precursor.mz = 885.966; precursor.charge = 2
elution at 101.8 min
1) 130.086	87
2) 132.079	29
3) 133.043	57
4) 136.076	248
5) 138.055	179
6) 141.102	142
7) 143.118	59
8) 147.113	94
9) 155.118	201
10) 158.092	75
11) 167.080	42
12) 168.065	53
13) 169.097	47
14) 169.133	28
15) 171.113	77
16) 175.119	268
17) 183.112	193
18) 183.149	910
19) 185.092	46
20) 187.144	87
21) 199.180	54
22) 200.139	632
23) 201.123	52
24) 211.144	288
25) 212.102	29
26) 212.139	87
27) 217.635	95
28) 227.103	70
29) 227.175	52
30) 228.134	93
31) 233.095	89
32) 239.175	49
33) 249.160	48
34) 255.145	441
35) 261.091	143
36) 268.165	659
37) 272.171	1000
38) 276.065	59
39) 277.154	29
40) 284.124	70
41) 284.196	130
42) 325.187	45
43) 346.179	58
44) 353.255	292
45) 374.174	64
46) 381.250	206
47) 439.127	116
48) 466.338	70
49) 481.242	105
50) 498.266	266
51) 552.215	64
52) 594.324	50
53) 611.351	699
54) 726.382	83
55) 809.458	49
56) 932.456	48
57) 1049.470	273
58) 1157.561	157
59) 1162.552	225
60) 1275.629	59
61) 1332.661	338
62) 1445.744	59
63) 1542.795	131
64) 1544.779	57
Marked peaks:
272.171: y2
183.149: int(IP-28)
611.351: y5
268.165: int(PIG)
200.139: a2
255.145: y2-17
1332.661: y11
211.144: int(IP)
1049.470: y8
175.119: y1
498.266: y4
136.076: imm(Y)
1162.552: y9
381.250: int(IPIG)
1542.795: y13
284.196: int(IGL)
439.127: int(YC[+57.0215]D)
481.242: y4-17
228.134: b2
726.382: y6
171.113: int(IG)
158.092: y1-17
227.103: int(PE)
552.215: int(LYC[+57.0215]D)
276.065: int(C[+57.0215]D)
1445.744: y12
1275.629: y10
143.118: int(IG-28)
133.043: imm(C(cam))
199.180: int(LL-28)
227.175: int(LL)
594.324: y5-17
249.160: int(LY-28)
325.187: b3
277.154: int(LY)
Leading candidate: NIPIGLLYC[+57.0215]DLPEPR at M+1 (prob. 90%)
Modified residues: carbamidomethylation on C9; Molecular formula: C80H128N20O23S; Bonds covered: 11 of 14; Organism: Homo sapiens; Observed mass: 1769.917 Da (M+1 peak); Residues whose order the peaks leave open: N1-I2, Y8-C9, P12-E13

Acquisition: Sample origin: Homo sapiens. Label-free shotgun proteomics of aqueous humor from patients with cataract, glaucoma, and pseudoexfoliation syndrome, comparing protein profiles between eye conditions. Twenty-nine samples were each injected about three times. Sample conditions: material: aqueous humor; method: label-free shotgun LC-MS/MS, Q Exactive. Precursors were fragmented using HCD.